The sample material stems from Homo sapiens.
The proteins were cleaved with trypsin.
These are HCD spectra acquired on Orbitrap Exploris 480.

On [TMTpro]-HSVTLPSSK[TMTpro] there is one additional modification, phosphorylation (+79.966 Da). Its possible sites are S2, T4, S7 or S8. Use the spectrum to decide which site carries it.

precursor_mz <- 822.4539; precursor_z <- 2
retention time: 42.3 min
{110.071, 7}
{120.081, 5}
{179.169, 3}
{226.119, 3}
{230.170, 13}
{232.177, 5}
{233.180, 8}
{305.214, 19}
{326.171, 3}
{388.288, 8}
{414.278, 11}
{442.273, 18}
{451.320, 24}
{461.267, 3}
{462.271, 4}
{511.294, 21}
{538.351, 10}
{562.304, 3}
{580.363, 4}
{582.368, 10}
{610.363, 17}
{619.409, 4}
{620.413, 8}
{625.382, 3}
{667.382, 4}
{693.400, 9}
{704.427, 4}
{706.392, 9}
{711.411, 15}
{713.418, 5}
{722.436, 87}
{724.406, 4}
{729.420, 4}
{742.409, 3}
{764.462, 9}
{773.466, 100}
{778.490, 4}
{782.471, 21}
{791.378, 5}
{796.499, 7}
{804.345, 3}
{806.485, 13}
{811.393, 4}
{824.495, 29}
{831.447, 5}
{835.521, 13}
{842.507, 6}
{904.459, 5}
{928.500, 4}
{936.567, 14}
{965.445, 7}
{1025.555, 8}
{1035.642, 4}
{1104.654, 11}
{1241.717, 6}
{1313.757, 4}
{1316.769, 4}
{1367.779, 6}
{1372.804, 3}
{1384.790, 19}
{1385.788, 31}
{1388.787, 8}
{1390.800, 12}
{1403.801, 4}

It is on S2, making the peptide [TMTpro]-HS[Phospho]VTLPSSK[TMTpro]. The ions y6 at 936.567 and y7 at 1035.642 fit S2 and not T4. Agreement with y4 at 722.436, y5 at 835.521 and y6 at 936.567 is found for S2 but not for S7. The ion evidence from y4 at 722.436, y5 at 835.521 and y6 at 936.567 matches a modified S2 and not a modification on S8.

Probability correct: 0.99
Matched peaks: 110.071 = Imm-H, 305.214 = whole tag, 414.278 = a1, 442.273 = b1, 451.320 = y1, 511.294 = b2-H3PO4, 538.351 = y2, 610.363 = b3-H3PO4, 625.382 = y3, 704.427 = y4-H2O, 711.411 = b4-H3PO4, 722.436 = y4, 773.466 = precursor-H3PO4^2+, 791.378 = b4-H2O, 824.495 = b5-H3PO4, 835.521 = y5, 904.459 = b5-H2O, 936.567 = y6, 1035.642 = y7, 1104.654 = y8-H3PO4